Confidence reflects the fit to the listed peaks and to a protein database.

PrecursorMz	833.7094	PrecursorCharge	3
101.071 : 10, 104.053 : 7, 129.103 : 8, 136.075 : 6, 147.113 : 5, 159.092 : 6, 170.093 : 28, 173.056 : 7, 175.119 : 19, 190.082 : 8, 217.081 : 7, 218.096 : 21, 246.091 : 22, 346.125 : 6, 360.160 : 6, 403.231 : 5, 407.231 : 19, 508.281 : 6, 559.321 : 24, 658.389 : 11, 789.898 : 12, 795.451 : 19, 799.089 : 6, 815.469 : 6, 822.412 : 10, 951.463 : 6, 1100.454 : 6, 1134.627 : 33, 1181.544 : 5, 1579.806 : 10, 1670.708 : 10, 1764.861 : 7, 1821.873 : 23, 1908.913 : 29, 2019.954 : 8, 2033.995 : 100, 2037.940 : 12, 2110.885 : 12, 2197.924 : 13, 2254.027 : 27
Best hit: NMSEESGGEGGDTNPLEHVGVVER (99%)
Calculated monoisotopic mass: 2498.0980 Da
Mass error: +3.4 ppm
Backbone bonds with an ion: 12 of 23
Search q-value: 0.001
Protein's organism: Trypanosoma brucei
Termini: one end was not made by the enzyme
Order not shown by the fragments: N1-M2, S3-E4, G8-E9, G10-N14, P15-E17, G20-V21, V22-E23
Peaks accounted for:
104.053: imm. M
173.056: internal GD
175.119: y1
217.081: internal SE
218.096: a2
246.091: b2
346.125: internal SEE
403.231: y3
559.321: y5
658.389: y6
789.898: y15++
795.451: y7
1134.627: y10
1764.861: y17
1821.873: y18
1908.913: y19
2019.954: y20-H2O
2037.940: y20
2254.027: y22

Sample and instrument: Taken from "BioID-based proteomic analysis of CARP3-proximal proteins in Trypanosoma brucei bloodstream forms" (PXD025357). The sample was obtained from Trypanosoma brucei. Sample details: material: cells; time: bloodstream form. The digest was prepared with trypsin. The experiment used Q Exactive as its mass spectrometer. The software merged each recognised isotope cluster into one peak at charge 1.